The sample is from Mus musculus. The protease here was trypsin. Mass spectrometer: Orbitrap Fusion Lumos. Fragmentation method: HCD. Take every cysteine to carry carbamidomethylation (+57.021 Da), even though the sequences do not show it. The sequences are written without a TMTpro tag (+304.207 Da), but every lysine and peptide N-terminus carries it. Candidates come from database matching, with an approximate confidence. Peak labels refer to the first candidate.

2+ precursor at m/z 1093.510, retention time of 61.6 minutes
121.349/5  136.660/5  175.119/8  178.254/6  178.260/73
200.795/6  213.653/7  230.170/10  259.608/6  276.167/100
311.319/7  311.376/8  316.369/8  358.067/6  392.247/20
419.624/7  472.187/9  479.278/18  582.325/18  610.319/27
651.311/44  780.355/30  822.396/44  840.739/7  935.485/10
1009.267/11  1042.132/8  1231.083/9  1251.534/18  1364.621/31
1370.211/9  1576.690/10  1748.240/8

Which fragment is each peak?
175.119 y1, 276.167 y2, 651.311 y5, 780.355 y6, 1251.534 y11, 1364.621 y12, 1576.690 y14, 392.247 b1, 479.278 b2, 610.319 b3, 822.396 b5, 935.485 b6, 582.325 a3, 472.187 PGAMD internal

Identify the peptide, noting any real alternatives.
#1 SSMPDLPGAMDEPYDTR (very high)

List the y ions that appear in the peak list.
y1, y2, y5, y6, y11, y12 and y14.

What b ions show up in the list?
b1, b2, b3, b5 and b6.

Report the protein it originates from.
Kynurenine--oxoglutarate transaminase 1 (Kyat1, Q8BTY1), residues 349 to 365.

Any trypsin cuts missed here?
Zero.